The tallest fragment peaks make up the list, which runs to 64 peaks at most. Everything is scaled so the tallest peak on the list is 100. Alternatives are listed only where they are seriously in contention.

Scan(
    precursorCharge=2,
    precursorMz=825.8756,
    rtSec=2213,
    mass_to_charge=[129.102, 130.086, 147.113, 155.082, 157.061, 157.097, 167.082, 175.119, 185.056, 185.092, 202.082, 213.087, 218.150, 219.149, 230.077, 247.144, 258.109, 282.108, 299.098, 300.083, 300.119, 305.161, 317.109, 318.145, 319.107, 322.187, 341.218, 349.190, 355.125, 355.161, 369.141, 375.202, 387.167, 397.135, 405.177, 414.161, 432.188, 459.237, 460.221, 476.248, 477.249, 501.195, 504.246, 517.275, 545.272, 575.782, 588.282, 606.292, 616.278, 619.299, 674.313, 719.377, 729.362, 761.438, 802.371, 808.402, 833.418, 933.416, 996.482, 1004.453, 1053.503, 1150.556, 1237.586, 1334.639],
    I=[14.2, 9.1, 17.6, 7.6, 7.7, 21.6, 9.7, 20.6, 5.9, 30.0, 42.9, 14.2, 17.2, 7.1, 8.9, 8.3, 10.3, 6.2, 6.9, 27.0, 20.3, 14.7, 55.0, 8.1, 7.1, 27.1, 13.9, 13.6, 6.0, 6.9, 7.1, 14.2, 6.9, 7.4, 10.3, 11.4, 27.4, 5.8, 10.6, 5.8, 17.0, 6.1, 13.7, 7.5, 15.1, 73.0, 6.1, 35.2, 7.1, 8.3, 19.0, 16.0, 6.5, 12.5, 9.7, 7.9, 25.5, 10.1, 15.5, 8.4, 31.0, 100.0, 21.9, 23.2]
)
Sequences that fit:
* SNDPSPGYNIEQMAK 0.99
Molecular formula: C69H107N19O26S | Bond coverage: 13 of 14 | Protein match: tRNA N6-adenosine threonylcarbamoyltransferase (OSGEP, Q9NPF4) | Position in protein: 171-185 | Taxon: Homo sapiens | Neutral mass: 1649.737 Da | Stretches of unproven order: S1-N2
Fragment assignments: 1150.556 y10+, 575.782 y10++, 317.109 b3+, 202.082 b2+, 606.292 y5+, 1053.503 y9+, 185.092 internal-PS, 432.188 internal-PGYN, 300.083 b3-NH3+, 833.418 y7+, 1334.639 y12+, 1237.586 y11+, 157.097 internal-PS-CO, 300.119 internal-DPS, 674.313 internal-PGYNIE, 147.113 y1+, 218.150 y2+, 477.249 y4+, 719.377 y6+, 996.482 y8+, 545.272 internal-PGYNI, 129.102 y1-H2O+, 213.087 internal-DP, 349.190 y3+, 414.161 b4+, 460.221 y4-NH3+, 258.109 internal-EQ, 405.177 internal-SPGY, 167.082 internal-PS-H2O, 130.086 y1-NH3+, 230.077 internal-ND, 619.299 y11++, 318.145 internal-PGY, 155.082 internal-PG, 397.135 b4-NH3+, 299.098 b3-H2O+, 282.108 internal-DPS-H2O, 501.195 b5+, 588.282 y5-H2O+, 185.056 b2-NH3+, 459.237 y4-H2O+

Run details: Organism(s): Homo sapiens. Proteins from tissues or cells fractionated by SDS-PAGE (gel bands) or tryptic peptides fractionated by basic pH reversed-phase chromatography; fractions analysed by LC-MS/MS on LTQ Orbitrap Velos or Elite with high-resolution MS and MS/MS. Sample details: clinical group: histologically normal; time: adult; material: monocytes; extract: basic reversed-phase peptide fractionation; method: basic reversed-phase fractionation, LTQ Orbitrap Elite; fraction: 23. Tandem mass spectra were obtained by HCD.